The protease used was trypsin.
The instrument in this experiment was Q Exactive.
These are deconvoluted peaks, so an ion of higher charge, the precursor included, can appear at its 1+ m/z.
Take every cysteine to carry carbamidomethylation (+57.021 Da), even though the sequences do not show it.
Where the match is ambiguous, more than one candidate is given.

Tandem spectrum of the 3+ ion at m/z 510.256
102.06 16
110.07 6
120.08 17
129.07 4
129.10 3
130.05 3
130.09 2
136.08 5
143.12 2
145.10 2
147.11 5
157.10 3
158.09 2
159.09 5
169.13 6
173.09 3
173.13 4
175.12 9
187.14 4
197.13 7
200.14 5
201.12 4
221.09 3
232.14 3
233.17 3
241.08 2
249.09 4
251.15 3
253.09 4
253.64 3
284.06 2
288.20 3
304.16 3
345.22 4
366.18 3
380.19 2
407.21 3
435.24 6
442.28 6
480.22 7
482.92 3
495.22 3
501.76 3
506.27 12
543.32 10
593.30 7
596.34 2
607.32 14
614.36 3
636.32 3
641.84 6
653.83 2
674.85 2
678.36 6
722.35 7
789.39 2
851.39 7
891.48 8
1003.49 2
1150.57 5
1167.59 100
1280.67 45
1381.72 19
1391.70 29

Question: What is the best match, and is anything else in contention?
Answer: NLHDLEEATAM(+15.99)IR
P(correct): 90%

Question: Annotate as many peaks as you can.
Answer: 102.06 E immonium | 607.32 y5 | 506.27 y4 | 543.32 y5-CH4SO | 175.12 y1 | 480.22 b4 | 722.35 b6 | 851.39 b7 | 593.30 b5 | 110.07 H immonium | 442.28 y4-CH4SO | 435.24 y3 | 678.36 y6 | 200.14 a2 | 288.20 y2 | 495.22 int(HDLE) | 304.16 y5++ | 366.18 int(LHD) | 253.64 y4++ | 614.36 y6-CH4SO | 789.39 y7-H2O | 158.09 y1-NH3

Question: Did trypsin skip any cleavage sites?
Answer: Zero missed sites.

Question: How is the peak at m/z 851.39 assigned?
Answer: The identity of the m/z 851.39 peak is b7: the first 7 residues (NLHDLEE), charge 1+.

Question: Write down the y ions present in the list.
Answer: y1, y2, y3, y4, y5 and y6.